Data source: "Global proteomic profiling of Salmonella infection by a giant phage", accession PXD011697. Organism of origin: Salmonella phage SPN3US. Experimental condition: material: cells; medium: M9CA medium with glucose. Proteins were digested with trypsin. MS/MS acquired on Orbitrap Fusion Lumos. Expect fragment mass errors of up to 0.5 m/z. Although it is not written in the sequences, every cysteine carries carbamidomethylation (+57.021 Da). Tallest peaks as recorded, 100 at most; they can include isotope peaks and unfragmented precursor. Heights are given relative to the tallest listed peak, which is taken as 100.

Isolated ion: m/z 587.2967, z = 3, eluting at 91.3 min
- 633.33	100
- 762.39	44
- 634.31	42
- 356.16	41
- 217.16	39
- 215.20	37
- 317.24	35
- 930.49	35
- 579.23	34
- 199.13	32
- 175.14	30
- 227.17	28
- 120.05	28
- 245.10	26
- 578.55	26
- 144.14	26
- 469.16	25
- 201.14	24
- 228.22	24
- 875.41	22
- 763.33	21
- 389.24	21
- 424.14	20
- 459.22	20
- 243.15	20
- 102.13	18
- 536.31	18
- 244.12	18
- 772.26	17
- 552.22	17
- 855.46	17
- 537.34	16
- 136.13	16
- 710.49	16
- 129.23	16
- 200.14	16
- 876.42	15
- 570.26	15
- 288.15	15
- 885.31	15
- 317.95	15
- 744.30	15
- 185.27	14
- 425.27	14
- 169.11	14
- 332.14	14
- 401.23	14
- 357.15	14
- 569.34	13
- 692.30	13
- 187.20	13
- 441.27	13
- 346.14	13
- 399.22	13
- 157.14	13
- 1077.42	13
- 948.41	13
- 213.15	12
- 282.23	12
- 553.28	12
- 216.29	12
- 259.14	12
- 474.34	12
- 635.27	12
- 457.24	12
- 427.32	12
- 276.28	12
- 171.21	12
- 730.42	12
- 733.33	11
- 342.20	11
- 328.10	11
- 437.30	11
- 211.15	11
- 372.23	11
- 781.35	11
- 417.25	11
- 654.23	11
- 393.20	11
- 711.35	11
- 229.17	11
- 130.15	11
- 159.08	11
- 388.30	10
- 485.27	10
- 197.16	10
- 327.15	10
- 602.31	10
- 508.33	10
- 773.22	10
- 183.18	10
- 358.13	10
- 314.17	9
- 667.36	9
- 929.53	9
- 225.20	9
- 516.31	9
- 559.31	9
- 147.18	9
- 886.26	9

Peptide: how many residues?
15 residues in total.

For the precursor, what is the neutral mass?
A neutral mass of 1758.868 Da follows from (m/z − 1.00728) × 3.

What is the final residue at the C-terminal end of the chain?
That is arginine (R).

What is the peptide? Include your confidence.
ESAEPEELIEPFLTR [0.99]

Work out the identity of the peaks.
[(120.05, "F immonium"), (157.14, "y(1)-H2O"), (175.14, "y(1)"), (199.13, "b(2)-H2O"), (217.16, "b(2)"), (259.14, "y(2)-NH3"), (276.28, "y(2)"), (288.15, "b(3)"), (317.24, "y(5)²⁺"), (372.23, "y(3)-NH3"), (389.24, "y(3)"), (536.31, "y(4)"), (559.31, "y(9)²⁺"), (633.33, "y(5)"), (634.31, "y(5) iso1"), (762.39, "y(6)"), (763.33, "y(6) iso1"), (772.26, "b(7)"), (773.22, "b(7) iso1"), (875.41, "y(7)"), (876.42, "y(7) iso1"), (885.31, "b(8)"), (886.26, "b(8) iso1")]

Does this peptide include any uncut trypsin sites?
Missed cleavages: none.

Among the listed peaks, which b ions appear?
b2, b3, b7 and b8.